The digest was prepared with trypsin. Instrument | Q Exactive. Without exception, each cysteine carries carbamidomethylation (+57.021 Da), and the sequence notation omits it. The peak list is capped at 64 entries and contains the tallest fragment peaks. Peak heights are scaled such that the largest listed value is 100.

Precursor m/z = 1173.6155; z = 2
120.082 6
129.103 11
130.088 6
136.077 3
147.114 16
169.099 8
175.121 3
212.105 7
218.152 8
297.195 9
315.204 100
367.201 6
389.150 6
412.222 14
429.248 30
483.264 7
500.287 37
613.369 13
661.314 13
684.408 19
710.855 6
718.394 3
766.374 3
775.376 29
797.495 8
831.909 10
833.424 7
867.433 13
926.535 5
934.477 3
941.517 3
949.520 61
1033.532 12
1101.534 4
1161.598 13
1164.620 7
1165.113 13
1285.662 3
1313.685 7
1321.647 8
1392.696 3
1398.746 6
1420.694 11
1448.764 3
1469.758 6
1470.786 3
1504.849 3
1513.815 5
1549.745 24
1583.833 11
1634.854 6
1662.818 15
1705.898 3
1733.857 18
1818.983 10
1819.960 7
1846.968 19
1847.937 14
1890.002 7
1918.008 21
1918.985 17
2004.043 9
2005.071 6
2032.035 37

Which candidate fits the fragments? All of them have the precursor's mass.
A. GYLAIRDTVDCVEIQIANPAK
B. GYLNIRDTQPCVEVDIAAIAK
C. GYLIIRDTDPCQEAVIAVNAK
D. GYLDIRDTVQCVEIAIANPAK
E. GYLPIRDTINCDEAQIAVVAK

It's D: GYLDIRDTVQCVEIAIANPAK.

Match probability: 99%
Annotation: 315.204 = y3; 949.520 = y17^2; 2032.035 = b18; 500.287 = y5; 429.248 = y4; 775.376 = b13^2; 1549.745 = b13; 1918.008 = b17; 684.408 = y7; 1846.968 = b16; 1733.857 = b15; 147.114 = y1; 1662.818 = b14; 412.222 = y4-17; 1161.598 = b10; 661.314 = b11^2; 613.369 = y6; 867.433 = b15^2; 1165.113 = precursor-17^2; 1033.532 = b9; 129.103 = y1-18; 1420.694 = b12; 831.909 = b14^2; 2004.043 = a18; 297.195 = y3-18; 218.152 = y2; 797.495 = y8; 1321.647 = b11; 169.099 = int(PA); 483.264 = y5-17; 833.424 = b7; 1313.685 = y12; 1164.620 = precursor-18^2; 1890.002 = a17; 212.105 = int(NP); 130.088 = y1-17; 710.855 = b12^2; 389.150 = int(CVE); 1513.815 = y14; 926.535 = y9; 718.394 = b6; 136.077 = imm Y; 766.374 = b13-18^2; 1392.696 = a12; 934.477 = b8